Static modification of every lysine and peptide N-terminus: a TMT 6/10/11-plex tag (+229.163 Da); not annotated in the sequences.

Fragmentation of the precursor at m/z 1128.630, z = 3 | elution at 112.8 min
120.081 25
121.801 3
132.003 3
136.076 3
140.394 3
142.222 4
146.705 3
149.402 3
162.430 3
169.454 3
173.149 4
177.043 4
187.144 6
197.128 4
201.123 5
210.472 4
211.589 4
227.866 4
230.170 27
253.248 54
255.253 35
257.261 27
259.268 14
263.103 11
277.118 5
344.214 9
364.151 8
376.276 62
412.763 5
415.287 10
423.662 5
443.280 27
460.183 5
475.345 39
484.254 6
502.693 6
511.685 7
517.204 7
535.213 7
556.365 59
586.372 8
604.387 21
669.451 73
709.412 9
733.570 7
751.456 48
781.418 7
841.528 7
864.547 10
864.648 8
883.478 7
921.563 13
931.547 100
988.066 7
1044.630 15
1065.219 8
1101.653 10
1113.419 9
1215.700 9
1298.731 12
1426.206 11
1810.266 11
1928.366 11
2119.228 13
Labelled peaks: 376.276 is y1 | 475.345 is y2 | 604.387 is y3 | 751.456 is y4 | 864.547 is y5 | 921.563 is y6 | 344.214 is b1 | 443.280 is b2 | 556.365 is b3 | 669.451 is b4 | 931.547 is b6 | 1044.630 is b7 | 1101.653 is b8 | 1215.700 is b10 | 586.372 is y3-H2O | 1298.731 is b11-H2O | 415.287 is a2 | 201.123 is internal SL | 263.103 is internal FD | 277.118 is internal FE | 364.151 is internal TFD | 120.081 is Imm-F | 230.170 is whole tag
Proposed sequence: NVLIFDLGGGTFDVSLLTIEEGIFEVK, very high, 99%
Share of listed intensity explained: 63%
Backbone bonds with an ion: 14 of 26
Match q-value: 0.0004
Neutral mass: 3382.868 Da

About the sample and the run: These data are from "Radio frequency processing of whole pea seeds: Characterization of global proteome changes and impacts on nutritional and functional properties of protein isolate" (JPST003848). Organism: Lathyrus oleraceus subsp. oleraceus. Protein isolate from pea seeds, TMT labelling, fractionation into 8 fractions per plex, LC-MS/MS on Q Exactive. Recorded for this sample: material: seed protein isolate. Proteins were cut into peptides with trypsin. Acquisition instrument: Q Exactive.